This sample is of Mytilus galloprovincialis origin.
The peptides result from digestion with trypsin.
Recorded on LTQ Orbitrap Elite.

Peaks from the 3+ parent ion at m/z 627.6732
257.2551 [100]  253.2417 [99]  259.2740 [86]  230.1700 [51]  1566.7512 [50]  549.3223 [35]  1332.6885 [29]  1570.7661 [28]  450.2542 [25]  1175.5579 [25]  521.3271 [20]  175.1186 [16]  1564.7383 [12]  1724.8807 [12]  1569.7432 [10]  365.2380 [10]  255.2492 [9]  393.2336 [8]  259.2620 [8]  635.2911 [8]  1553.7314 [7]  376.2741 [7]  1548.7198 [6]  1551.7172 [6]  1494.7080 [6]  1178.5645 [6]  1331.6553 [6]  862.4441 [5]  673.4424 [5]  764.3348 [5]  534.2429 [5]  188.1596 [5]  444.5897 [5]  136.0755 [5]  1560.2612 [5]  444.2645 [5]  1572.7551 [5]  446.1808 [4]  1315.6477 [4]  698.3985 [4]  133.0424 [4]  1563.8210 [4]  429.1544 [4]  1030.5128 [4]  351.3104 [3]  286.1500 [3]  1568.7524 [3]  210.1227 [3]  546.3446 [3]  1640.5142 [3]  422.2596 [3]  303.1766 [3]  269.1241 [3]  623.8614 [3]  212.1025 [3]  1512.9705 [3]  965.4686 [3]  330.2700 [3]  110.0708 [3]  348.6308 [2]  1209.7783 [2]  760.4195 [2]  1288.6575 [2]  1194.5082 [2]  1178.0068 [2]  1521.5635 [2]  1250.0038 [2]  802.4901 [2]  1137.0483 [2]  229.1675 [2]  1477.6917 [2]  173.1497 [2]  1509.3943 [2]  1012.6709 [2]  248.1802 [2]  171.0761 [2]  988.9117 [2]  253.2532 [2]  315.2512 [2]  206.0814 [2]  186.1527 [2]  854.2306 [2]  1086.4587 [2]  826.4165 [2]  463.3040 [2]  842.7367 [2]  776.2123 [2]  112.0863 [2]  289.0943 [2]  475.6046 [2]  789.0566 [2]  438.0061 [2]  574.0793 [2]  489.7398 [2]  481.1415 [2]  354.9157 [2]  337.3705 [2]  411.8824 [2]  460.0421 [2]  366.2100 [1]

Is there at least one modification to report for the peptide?
The answer is yes: a TMT 6/10/11-plex tag on the N-terminus, a TMT 6/10/11-plex tag on K6 and carbamidomethylation on C10.

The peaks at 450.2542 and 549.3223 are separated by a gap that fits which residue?
Gap: 99.0681 | Match: valine (V) | Residue mass: 99.0684

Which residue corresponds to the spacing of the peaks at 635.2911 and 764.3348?
Observed difference: 129.0437. Matching residue: glutamate (E). Residue mass: 129.0426.

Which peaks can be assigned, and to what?
112.0863 (R-NH3 immonium), 133.0424 (C(cam) immonium), 136.0755 (Y immonium), 175.1186 (y1), 230.1700 (cleaved tag), 286.1500 (y2-NH3), 303.1766 (y2), 365.2380 (a1), 393.2336 (b1), 422.2596 (a2), 446.1808 (y3-NH3), 450.2542 (b2), 521.3271 (a3), 534.2429 (y4), 549.3223 (b3), 623.8614 (b7^2+), 635.2911 (y5), 698.3985 (int PNK(tmt)E), 760.4195 (b5), 764.3348 (y6), 1332.6885 (y9)

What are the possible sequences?
(tmt)-YGVPNK(tmt)ETAC(cam)QR
Chance of being right: 99%
Alternatives: none

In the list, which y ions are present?
y1, y2, y4, y5, y6 and y9.

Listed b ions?
b1, b2, b3, b5 and b7.

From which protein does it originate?
Thyroglobulin type-1 domain-containing protein (MGAL_10B089008, A0A8B6C4T2), residues 23 to 34.

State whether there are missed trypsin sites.
The enzyme failed to cut after K6, giving a count of 1.